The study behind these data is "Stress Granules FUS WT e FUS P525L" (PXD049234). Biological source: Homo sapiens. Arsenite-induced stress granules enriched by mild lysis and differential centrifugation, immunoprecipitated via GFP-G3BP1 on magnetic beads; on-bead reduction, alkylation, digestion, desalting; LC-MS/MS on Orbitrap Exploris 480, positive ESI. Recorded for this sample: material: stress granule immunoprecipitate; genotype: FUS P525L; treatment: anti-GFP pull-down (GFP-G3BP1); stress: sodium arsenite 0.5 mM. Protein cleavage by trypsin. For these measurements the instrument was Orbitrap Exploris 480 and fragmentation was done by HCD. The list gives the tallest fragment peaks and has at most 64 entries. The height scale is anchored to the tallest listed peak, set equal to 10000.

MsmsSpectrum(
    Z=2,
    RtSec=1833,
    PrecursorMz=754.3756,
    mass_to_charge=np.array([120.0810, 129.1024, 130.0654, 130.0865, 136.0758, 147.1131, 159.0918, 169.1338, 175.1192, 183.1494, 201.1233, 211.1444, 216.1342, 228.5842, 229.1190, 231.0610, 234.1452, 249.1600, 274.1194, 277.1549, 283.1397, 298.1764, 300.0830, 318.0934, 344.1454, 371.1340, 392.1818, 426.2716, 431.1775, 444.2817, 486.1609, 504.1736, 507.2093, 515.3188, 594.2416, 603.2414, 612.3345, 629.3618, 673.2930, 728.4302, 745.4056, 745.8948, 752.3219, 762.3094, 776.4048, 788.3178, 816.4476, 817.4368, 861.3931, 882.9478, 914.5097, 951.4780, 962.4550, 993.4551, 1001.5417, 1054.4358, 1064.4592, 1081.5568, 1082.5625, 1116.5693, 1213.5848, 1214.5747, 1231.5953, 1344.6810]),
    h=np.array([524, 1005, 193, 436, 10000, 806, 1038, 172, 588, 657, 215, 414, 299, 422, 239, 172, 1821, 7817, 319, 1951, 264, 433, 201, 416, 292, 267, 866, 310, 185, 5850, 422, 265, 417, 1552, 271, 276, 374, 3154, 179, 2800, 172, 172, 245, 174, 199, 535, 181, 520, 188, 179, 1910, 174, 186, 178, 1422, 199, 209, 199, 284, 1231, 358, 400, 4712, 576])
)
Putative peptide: YLDDSWVNAPISK, probability 99%
Modifications: none
Mass error: +0.8 ppm
Bond coverage: 11 of 12
Organism: Homo sapiens
Stretches of unproven order: P10-I11
Peak labels: Imm-Y (136.0758), a2 (249.1600), y4 (444.2817), y11 (1231.5953), y6 (629.3618), y7 (728.4302), b2 (277.1549), y8 (914.5097), y2 (234.1452), y5 (515.3188), y9 (1001.5417), y10 (1116.5693), Imm-W (159.0918), y1-18 (129.1024), b3 (392.1818), y1 (147.1131), int PI-28 (183.1494), y12 (1344.6810), y1-17 (130.0865), int PIS (298.1764), b4 (507.2093), int DDS (318.0934), int PI (211.1444), y11-17 (1214.5747), y6-17 (612.3345), y11-18 (1213.5848), int SW (274.1194), y4-18 (426.2716), y2-18 (216.1342), int LDD (344.1454), b5 (594.2416), int DDSW (504.1736), int NAP (283.1397), int LD (229.1190), int IS (201.1233), b9 (1064.4592), int DDS-18 (300.0830), int LDDS (431.1775), b6-18 (762.3094), int DD (231.0610)